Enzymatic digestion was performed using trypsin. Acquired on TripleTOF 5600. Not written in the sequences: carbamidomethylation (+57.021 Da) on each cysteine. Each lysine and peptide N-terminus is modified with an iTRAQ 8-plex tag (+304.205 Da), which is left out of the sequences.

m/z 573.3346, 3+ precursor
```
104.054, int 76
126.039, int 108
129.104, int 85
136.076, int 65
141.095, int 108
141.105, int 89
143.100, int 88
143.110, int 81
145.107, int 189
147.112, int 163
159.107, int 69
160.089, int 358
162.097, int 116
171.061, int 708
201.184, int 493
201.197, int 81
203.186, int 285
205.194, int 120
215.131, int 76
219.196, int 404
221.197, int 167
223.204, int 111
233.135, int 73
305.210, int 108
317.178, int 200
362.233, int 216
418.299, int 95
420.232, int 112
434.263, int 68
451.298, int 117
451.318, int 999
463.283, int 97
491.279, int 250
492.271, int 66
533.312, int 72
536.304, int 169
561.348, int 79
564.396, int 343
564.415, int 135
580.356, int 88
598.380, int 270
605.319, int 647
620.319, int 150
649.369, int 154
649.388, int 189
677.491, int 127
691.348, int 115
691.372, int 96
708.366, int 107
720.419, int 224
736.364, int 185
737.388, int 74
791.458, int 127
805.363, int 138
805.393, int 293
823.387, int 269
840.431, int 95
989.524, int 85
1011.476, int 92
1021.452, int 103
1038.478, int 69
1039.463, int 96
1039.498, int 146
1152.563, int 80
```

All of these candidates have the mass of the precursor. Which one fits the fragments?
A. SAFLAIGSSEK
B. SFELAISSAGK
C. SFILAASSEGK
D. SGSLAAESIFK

Pick D, SGSLAAESIFK.

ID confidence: 0.99
Annotation:
ion	m/z
y1	451.318
y2	598.380
y6-NH3++	491.279
b5	720.419
b4	649.388
b3	536.304
b6	791.458
b8-H2O	989.524